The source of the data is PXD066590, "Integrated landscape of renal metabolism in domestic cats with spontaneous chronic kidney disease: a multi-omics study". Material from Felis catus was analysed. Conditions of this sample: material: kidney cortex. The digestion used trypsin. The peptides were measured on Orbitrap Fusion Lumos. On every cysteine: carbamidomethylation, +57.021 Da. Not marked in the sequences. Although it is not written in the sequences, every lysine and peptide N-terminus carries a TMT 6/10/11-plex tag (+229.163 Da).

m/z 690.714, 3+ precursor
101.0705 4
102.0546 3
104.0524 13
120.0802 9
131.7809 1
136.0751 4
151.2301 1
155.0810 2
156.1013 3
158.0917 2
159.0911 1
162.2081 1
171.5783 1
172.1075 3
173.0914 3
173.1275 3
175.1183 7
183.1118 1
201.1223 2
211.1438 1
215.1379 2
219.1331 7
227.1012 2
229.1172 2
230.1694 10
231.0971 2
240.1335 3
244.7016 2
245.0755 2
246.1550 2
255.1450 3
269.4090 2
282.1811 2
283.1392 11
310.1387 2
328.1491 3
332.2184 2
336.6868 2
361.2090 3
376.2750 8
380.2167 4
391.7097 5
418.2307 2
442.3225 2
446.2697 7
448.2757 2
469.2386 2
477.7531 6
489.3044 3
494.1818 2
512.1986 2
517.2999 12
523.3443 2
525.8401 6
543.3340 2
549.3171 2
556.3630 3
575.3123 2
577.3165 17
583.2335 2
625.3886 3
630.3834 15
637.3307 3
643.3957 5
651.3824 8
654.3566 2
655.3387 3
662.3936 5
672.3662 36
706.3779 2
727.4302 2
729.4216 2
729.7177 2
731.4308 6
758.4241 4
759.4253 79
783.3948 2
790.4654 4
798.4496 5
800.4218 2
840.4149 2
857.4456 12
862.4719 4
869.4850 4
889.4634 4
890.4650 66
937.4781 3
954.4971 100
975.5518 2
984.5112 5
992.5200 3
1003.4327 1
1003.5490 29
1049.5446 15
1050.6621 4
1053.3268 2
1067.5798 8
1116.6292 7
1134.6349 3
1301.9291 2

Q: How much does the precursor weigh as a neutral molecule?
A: 2069.120 Da. Working: subtract the proton mass 1.00728 from the m/z, then multiply by 3.

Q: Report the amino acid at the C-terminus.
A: Arginine, symbol R.

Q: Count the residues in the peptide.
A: It contains 17 residues.

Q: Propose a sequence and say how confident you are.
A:
1) MGVLEMLLPGQPETVAR 99%

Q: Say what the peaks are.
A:
101.0705	imm. Q
102.0546	imm. E
104.0524	imm. M
155.0810	int. PG
158.0917	y(1)-NH3
173.1275	int. TV-CO
175.1183	y(1)
183.1118	int. TV-H2O
201.1223	int. TV
211.1438	int. LP
227.1012	int. PE
230.1694	cleaved tag
231.0971	int. ET
246.1550	y(2)
283.1392	int. PGQ
310.1387	int. PET-H2O
328.1491	int. PET
336.6868	y(6)^2+
361.2090	b(1)
391.7097	y(7)-H2O^2+
418.2307	b(2)
446.2697	y(4)
469.2386	y(9)-NH3^2+
477.7531	y(9)^2+
489.3044	a(3)
517.2999	b(3)
575.3123	y(5)
630.3834	b(4)
654.3566	y(6)-H2O
655.3387	y(6)-NH3
672.3662	y(6)
731.4308	a(5)
759.4253	b(5)
783.3948	y(7)-NH3
800.4218	y(7)
840.4149	y(8)-NH3
857.4456	y(8)
862.4719	a(6)
890.4650	b(6)
937.4781	y(9)-NH3
954.4971	y(9)
975.5518	a(7)
1003.5490	b(7)
1067.5798	y(10)
1116.6292	b(8)

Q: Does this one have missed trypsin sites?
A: It has none.